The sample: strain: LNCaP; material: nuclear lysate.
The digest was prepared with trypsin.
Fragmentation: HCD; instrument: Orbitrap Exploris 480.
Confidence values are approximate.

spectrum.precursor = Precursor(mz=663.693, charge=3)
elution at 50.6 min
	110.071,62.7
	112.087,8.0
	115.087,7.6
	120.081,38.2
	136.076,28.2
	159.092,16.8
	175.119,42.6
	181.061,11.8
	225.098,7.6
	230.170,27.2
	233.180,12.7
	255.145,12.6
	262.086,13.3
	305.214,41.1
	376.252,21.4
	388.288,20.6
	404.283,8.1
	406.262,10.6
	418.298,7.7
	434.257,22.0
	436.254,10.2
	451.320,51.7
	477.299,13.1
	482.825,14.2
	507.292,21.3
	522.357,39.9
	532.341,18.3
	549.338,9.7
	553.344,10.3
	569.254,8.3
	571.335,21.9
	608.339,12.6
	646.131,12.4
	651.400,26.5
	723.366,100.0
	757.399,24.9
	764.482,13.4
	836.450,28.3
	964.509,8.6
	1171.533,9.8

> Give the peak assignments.
305.214 -> tag ion | 376.252 -> b1 | 451.320 -> y1 | 507.292 -> b2 | 522.357 -> y2 | 608.339 -> b3 | 651.400 -> y3 | 723.366 -> b4 | 764.482 -> y4 | 836.450 -> b5 | 964.509 -> b6

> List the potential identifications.
(+304.21)-AMTDLQNM(+15.99)LEAK(+304.21), probability 0.99

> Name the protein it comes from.
Golgin subfamily A member 3 (GOLGA3, Q08378), residues 483 to 494.